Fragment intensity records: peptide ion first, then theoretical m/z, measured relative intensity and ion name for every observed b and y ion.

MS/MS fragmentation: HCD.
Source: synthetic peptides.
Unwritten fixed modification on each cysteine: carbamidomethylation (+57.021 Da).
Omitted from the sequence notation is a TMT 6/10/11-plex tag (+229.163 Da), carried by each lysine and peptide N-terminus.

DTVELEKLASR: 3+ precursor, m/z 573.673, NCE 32
<peaks>
    175.119[460] y1
    262.151[60] y2
    333.188[50] y3
    345.197[230] b1
    402.269[360] y5 2+
    446.245[160] b2
    523.332[649] y7 2+
    545.313[300] b3
    587.853[120] y8 2+
    637.374[769] b7 2+
    674.356[659] b4
    687.911[729] y10 2+
    693.916[500] b8 2+
    729.434[639] b9 2+
    772.950[999] b10 2+
    787.440[170] b5
    916.482[220] b6
    932.573[70] y6
    1174.699[50] y8
</peaks>

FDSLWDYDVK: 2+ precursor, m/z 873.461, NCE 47
<peaks>
    376.276[390] y1
    377.239[250] b1
    475.344[360] y2
    492.266[999] b2
    579.298[480] b3
    590.371[50] y3
    692.382[130] b4
    753.434[60] y4
    868.461[20] y5
    878.461[20] b5
    993.488[90] b6
    1271.578[10] b8
</peaks>

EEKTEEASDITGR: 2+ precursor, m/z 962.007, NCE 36
<peaks>
    175.119[360] y1
    232.140[90] y2
    333.188[80] y3
    359.213[120] b1
    446.272[999] y4
    488.255[90] b2
    561.299[80] y5
    602.827[70] b6 2+
    638.345[70] b7 2+
    648.331[60] y6
    718.383[220] y11 2+
    719.368[240] y7
    739.375[699] b9 2+
    782.904[180] y12 2+
    795.917[80] b10 2+
    845.513[80] b3
    846.441[60] b11 2+
    848.411[150] y8
    874.951[120] b12 2+
    946.561[40] b4
    1075.604[100] b5
    1078.501[110] y10
    1204.646[170] b6
    1275.683[80] b7
    1435.759[70] y11
    1477.742[380] b9
    1748.895[110] b12
</peaks>

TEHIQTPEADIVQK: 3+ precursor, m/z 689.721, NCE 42
<peaks>
    299.163[400] b3 2+
    331.218[80] b1
    355.705[90] b4 2+
    376.276[390] y1
    419.735[170] b5 2+
    460.260[619] b2
    470.258[40] b6 2+
    504.334[450] y2
    518.785[10] b7 2+
    583.306[20] b8 2+
    597.319[999] b3
    603.403[330] y3
    676.338[10] b10 2+
    710.403[240] b4
    716.487[100] y4
    831.514[60] y5
    838.462[120] b5
    902.551[50] y6
    939.510[40] b6
    1031.593[20] y7
    1128.646[40] y8
</peaks>

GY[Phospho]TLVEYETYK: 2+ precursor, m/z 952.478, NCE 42
<peaks>
    287.192[579] b1
    376.276[999] y1
    530.221[500] b2
    539.339[450] y2
    631.269[739] b3
    640.387[380] y3
    744.353[809] b4
    769.429[210] y4
    843.422[539] b5
    932.493[160] y5
    972.464[390] b6
    1061.535[120] y6
    1135.527[80] b7
    1160.604[80] y7
    1264.570[60] b8
</peaks>

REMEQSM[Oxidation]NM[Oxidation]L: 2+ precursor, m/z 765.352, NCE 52
<peaks>
    132.102[156] y1
    279.137[104] y2
    386.271[661] b1
    452.231[921] b5 2+
    495.747[545] b6 2+
    515.314[337] b2
    646.354[208] b3
    775.397[999] b4
    903.456[389] b5
    990.488[143] b6
</peaks>

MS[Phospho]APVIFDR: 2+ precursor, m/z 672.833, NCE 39
<peaks>
    175.119[999] y1
    290.146[60] y2
    361.211[240] b1
    437.214[70] y3
    528.209[30] b2
    550.298[40] y4
    599.246[60] b3
    649.367[20] y5
    746.420[170] y6
    795.367[60] b5
    817.457[150] y7
    908.451[30] b6
</peaks>

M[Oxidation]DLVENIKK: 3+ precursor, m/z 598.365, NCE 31
<peaks>
    376.276[333] y1
    480.834[666] y4 2+
    651.431[999] y7 2+
    708.945[333] y8 2+
</peaks>

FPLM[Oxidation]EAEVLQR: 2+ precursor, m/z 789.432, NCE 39
<peaks>
    175.119[330] y1
    303.178[60] y2
    377.239[999] b1
    416.262[50] y3
    474.291[50] b2
    515.330[200] y4
    587.375[120] b3
    601.316[10] y10 2+
    644.373[50] y5
    715.410[220] y6
    734.411[30] b4
    844.452[110] y7
    863.453[40] b5
    934.491[20] b6
    991.488[20] y8
    1063.533[60] b7
    1162.602[20] b8
    1201.625[70] y10
</peaks>

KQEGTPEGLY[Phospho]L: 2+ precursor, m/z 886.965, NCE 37
<peaks>
    375.132[110] y2
    488.216[50] y3
    501.803[370] b5 2+
    545.237[60] y4
    550.329[40] b6 2+
    587.428[140] b1
    614.851[410] b7 2+
    643.361[999] b8 2+
    699.903[300] b9 2+
    715.487[60] b2
    771.332[130] y6
    821.418[70] b10 2+
    844.529[90] b3
    901.551[130] b4
    1002.598[240] b5
    1228.694[70] b7
    1285.715[50] b8
</peaks>

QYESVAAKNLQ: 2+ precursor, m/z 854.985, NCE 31
<peaks>
    147.076[50] y1
    358.229[539] b1
    521.292[190] b2
    650.335[350] b3
    668.387[450] b8 2+
    725.409[859] b9 2+
    731.461[180] y4
    737.367[210] b4
    781.951[999] b10 2+
    802.498[180] y5
    836.435[220] b5
    873.536[320] y6
    907.472[200] b6
    972.604[100] y7
    978.509[140] b7
    1059.636[220] y8
    1188.679[150] y9
    1351.742[270] y10
</peaks>

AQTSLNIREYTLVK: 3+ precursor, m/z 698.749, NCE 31
<peaks>
    301.207[400] b1
    376.276[999] y1
    429.266[240] b2
    475.344[669] y2
    530.314[180] b3
    557.333[529] b8 2+
    569.345[120] y7 2+
    588.428[490] y3
    617.346[280] b4
    621.854[390] b9 2+
    625.887[140] y8 2+
    682.909[100] y9 2+
    703.385[190] b10 2+
    730.430[350] b5
    739.451[100] y10 2+
    753.909[190] b11 2+
    810.451[400] b12 2+
    833.490[440] y12 2+
    844.473[559] b6
    852.539[460] y5
    859.986[569] b13 2+
    897.520[849] y13 2+
    957.557[270] b7
    981.582[529] y6
</peaks>

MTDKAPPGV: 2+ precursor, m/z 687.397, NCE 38
<peaks>
    175.108[10] y2
    272.160[310] y3
    361.211[140] b1
    369.213[999] y4
    440.250[20] y5
    462.258[50] b2
    467.775[300] b4 2+
    503.294[719] b5 2+
    551.820[400] b6 2+
    577.285[390] b3
    600.347[20] b7 2+
    628.857[100] b8 2+
    797.508[90] y6
    912.535[20] y7
    934.543[120] b4
    1005.580[140] b5
    1013.583[40] y8
</peaks>